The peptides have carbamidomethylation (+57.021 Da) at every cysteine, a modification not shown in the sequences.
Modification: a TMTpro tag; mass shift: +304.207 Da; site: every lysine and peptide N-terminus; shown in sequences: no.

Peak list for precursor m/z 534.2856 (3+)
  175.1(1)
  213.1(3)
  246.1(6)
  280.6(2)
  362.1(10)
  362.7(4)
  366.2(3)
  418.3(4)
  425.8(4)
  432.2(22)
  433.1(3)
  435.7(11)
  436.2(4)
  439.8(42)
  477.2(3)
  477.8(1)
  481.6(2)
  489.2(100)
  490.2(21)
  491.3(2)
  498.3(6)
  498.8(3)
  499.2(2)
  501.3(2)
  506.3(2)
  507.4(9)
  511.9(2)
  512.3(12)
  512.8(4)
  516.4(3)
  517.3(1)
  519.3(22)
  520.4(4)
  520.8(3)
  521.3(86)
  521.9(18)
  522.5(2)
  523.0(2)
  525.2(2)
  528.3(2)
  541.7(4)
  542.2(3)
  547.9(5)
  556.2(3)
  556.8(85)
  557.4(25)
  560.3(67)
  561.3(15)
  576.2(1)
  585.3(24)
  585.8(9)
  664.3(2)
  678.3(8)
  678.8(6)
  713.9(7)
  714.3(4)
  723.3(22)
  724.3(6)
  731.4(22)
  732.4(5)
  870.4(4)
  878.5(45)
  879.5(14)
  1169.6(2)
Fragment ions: 175.1: y1, 246.1: y2, 280.6: y5++, 362.1: y6++, 418.3: b1, 432.2: y3, 433.1: y3 13C, 435.7: y7++, 439.8: b5++, 489.2: y4, 490.2: y4 13C, 512.3: b6-H2O++, 519.3: b2, 520.4: b2 13C, 521.3: b6++, 528.3: precursor-H2O+++, 541.7: y9++, 547.9: b7-H2O++, 556.8: b7++, 560.3: y5, 561.3: y5 13C, 585.3: b8++, 678.3: b9++, 713.9: b10++, 723.3: y6, 724.3: y6 13C, 731.4: b4, 732.4: b4 13C, 870.4: y7, 878.5: b5, 879.5: b5 13C, 1169.6: b8
Putative peptide: ITPDFYAGWAR
Chance of being right: 99%
PTMs: only the fixed ones
Monoisotopic mass: 1599.8370 Da
Error: -1.3 ppm
Bond coverage: 9 of 10
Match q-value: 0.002
From protein: Flagellar hook-length control protein FliK (KY5_7610, A0A291QM47)
Protein positions: 89-99
Termini: one end was not made by the enzyme
Order taken from the database: P3-D4

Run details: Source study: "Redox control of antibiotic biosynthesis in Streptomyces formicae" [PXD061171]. Source organism: Streptomyces formicae. Biomass from SFM agar (5 days, cellophane) lysed in SDS, chloroform/methanol precipitation, trypsin digestion in SDC, TMT16plex labelling, pooled, high-pH reversed-phase fractionation, LC-MS/MS on Orbitrap Eclipse. Experimental condition: material: whole-cell biomass; medium: SFM agar; time: 5 days growth. Protease for the digest: trypsin. The mass spectrometer used was Orbitrap Eclipse, with CID as the fragmentation method. The fragment scans are low resolution (about ±0.5 m/z).